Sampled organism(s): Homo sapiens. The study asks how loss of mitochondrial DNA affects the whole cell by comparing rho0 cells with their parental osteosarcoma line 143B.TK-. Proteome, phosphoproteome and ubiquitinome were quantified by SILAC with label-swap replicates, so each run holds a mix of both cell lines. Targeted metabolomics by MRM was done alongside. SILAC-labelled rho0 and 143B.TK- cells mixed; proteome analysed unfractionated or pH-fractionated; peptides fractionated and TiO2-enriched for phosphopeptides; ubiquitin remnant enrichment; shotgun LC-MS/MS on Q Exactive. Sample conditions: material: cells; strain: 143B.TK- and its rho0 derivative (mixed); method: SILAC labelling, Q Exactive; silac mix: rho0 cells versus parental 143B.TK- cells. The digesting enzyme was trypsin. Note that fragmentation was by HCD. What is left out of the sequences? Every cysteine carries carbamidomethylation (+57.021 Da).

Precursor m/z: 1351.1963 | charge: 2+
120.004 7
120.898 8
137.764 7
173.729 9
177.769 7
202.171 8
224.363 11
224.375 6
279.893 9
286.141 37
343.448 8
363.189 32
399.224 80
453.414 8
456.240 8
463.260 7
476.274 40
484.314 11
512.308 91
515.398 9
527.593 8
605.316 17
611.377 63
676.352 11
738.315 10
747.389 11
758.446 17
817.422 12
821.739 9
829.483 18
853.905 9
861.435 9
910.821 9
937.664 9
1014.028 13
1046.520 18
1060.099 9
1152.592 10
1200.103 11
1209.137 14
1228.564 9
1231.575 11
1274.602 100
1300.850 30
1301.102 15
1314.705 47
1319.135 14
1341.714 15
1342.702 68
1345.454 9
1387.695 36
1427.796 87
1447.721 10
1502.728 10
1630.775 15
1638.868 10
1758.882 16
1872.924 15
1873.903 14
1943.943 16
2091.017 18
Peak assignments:
y12 1274.602
b5 512.308
b13 1427.796
b4 399.224
precursor-NH3^2 1342.702
b6 611.377
b12 1314.705
y4 476.274
b3 286.141
y13 1387.695
y3 363.189
y19 2091.017
b8 829.483
b7 758.446
y5 605.316
y18 1943.943
y16 1758.882
y15 1630.775
y17 1872.924
a5 484.314
y7 747.389
y6 676.352
b15 1638.868
y14 1502.728
y8 861.435
Peptide matches:
- DAVLLVFANKQDLPNAMNAAEITDK - 99%
Theoretical neutral mass: 2700.3793 Da; Error: -0.5 ppm; Share of listed intensity explained: 70%; Cleavages seen: 18 of 24; Residues the ladder does not order: D1-V3, P14-N15, A16-M17, T23-K25